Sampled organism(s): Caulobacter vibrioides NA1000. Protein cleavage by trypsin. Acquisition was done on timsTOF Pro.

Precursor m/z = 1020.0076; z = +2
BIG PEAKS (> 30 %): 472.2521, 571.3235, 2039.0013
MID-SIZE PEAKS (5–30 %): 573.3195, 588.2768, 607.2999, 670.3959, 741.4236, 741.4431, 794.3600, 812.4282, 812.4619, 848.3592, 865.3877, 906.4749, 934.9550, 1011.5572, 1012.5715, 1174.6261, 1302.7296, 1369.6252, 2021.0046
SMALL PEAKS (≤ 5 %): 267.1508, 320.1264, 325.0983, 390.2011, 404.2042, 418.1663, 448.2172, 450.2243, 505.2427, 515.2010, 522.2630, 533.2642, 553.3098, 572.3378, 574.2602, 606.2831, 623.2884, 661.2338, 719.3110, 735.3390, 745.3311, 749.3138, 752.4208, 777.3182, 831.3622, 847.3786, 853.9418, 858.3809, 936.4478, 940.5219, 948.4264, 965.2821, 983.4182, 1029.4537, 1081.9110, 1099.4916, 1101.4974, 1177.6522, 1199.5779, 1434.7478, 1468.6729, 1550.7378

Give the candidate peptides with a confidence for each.
VAYNGTMGAYAQAAVVPAER (very high)

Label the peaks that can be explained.
472.2521: y4 | 571.3235: y5 | 670.3959: y6 | 741.4236: y7 | 812.4619: y8 | 940.5219: y9 | 1011.5572: y10 | 1174.6261: y11 | 934.9550: y18++ | 448.2172: b4 | 505.2427: b5 | 606.2831: b6 | 794.3600: b8 | 865.3877: b9 | 1099.4916: b11 | 1369.6252: b14 | 1468.6729: b15 | 553.3098: y5-H2O | 588.2768: b6-H2O | 719.3110: b7-H2O | 777.3182: b8-NH3 | 847.3786: b9-H2O | 848.3592: b9-NH3 | 1550.7378: b16-NH3 | 2039.0013: precursor